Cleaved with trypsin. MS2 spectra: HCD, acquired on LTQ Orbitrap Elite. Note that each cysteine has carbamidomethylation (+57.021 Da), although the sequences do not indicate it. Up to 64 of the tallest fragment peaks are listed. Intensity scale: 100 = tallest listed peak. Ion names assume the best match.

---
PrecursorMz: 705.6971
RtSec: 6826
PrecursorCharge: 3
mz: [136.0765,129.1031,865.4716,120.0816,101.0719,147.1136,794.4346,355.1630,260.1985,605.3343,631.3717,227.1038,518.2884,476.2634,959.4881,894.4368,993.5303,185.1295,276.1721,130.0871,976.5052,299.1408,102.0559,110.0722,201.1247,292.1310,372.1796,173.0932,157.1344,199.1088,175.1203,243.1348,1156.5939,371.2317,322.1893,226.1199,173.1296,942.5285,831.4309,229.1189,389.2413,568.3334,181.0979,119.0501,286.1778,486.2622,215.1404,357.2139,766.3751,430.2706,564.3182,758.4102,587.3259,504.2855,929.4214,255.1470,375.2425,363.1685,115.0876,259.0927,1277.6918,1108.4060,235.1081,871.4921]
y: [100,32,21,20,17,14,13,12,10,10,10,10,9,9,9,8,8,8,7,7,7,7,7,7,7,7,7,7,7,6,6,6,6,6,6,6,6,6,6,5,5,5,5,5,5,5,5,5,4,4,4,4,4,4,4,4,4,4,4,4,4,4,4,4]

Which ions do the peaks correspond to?
y1 +K = 147.11, y2 +L = 260.20, y3 +E = 389.24, y4 +E = 518.29, y5 +L = 631.37, y6 +Y = 794.43, y7 +A = 865.47, y8 +Q = 993.53, y9 +Y = 1156.59, b2 +FK = 276.17, b3 +V = 375.24, b4 +E = 504.29, b5 +T = 605.33, b7 +PE = 831.43, b8 +Q = 959.49, y1-H2O = 129.10, y1-NH3 = 130.09, y3-H2O = 371.23, y8-NH3 = 976.51, b5-H2O = 587.33, internal TP-H2O = 181.10, internal TP = 199.11, internal VE-CO = 201.12, internal LE-CO = 215.14, internal PE = 227.10, internal VE = 229.12, internal AY = 235.11, internal LE = 243.13, internal EE = 259.09, internal QY = 292.13, internal PEQ = 355.16, internal KVE = 357.21, internal YQA = 363.17, internal LEE = 372.18, imm(Q) = 101.07, imm(E) = 102.06, imm(F) = 120.08, imm(Y) = 136.08

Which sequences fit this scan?
FKVETPEQYQAYLEELK (99%)

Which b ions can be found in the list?
b2, b3, b4, b5, b7 and b8.